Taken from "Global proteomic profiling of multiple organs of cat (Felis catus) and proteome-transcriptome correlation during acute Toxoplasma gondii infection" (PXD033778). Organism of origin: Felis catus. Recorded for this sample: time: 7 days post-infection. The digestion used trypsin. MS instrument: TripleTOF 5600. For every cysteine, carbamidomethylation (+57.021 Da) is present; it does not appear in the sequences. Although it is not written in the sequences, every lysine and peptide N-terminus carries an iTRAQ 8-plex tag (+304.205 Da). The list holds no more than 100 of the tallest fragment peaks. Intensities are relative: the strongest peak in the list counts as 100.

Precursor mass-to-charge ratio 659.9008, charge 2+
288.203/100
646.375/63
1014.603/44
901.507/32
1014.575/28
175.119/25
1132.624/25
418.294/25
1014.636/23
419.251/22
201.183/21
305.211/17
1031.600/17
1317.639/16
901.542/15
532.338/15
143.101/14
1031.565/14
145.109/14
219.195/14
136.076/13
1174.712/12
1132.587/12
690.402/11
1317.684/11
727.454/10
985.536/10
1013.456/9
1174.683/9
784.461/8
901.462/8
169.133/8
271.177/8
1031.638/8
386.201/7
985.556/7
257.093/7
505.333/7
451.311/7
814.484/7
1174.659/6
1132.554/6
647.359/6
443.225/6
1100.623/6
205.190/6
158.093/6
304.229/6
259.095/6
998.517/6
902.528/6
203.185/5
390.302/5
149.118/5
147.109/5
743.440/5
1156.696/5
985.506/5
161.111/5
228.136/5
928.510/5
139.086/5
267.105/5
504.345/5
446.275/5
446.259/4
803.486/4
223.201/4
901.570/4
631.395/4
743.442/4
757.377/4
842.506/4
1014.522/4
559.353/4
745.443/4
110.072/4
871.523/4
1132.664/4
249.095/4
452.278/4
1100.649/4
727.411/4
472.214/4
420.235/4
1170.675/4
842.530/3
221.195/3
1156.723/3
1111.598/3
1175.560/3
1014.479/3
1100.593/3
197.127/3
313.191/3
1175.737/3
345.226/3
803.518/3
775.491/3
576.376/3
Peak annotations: 175.119 y1, 288.203 y2, 743.442 y6, 814.484 y7, 901.507 y8, 418.294 b1, 505.333 b2, 576.376 b3, 690.402 b4, 803.486 b5, 1031.600 b7, 158.093 y1-NH3, 271.177 y2-NH3, 386.201 y3-NH3, 1014.575 b7-NH3, 390.302 a1, 775.491 a5, 305.211 tag ion
Possible identities:
#1 ISANILDLR: 99%
Matched intensity: 31% | Bond coverage: 7 of 8 | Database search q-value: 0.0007 | Precursor neutral mass: 1317.787 Da | Order taken from the database: L6-D7